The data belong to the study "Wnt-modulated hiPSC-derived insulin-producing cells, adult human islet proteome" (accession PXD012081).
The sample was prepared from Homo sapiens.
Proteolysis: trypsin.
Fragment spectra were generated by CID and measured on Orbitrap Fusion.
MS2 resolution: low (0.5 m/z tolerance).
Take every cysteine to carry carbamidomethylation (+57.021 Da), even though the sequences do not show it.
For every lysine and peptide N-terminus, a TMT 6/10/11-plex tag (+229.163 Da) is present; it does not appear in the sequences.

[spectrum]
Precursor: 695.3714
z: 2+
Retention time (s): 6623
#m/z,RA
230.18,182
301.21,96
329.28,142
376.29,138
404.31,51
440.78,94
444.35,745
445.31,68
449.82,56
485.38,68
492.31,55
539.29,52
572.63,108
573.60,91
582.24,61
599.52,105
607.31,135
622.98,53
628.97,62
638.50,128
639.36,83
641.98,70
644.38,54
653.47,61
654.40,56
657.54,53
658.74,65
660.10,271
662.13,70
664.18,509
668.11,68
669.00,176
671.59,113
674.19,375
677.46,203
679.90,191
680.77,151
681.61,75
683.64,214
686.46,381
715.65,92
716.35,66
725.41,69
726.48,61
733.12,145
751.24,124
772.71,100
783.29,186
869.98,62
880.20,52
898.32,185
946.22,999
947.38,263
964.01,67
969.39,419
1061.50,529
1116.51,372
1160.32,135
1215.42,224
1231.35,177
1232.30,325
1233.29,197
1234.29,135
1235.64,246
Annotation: y4 = 492.31; y7 +GSF = 783.29; y8 +Y = 946.22; y9 +D = 1061.50; b1 +V = 329.28; b2 +D = 444.35; b3 +Y = 607.31; b4 +G = 664.18; b5 +S = 751.24; b6 +F = 898.32; b7 +A = 969.39; b8 +F = 1116.51; b9 +V = 1215.42; b6-H2O = 880.20; a1 = 301.21; parent-H2O++ = 686.46; b2 iso1 = 445.31; y8 iso1 = 947.38
Call: VDYGSFAFVR
Reliability: high, 99%
Chemical formula: C63[13C]4H97N14[15N]O17; Theoretical neutral mass: 1388.7291 Da; Error: -0.6 ppm; Cleavages seen: 9 of 9; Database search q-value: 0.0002; Measured neutral mass: 1388.728 Da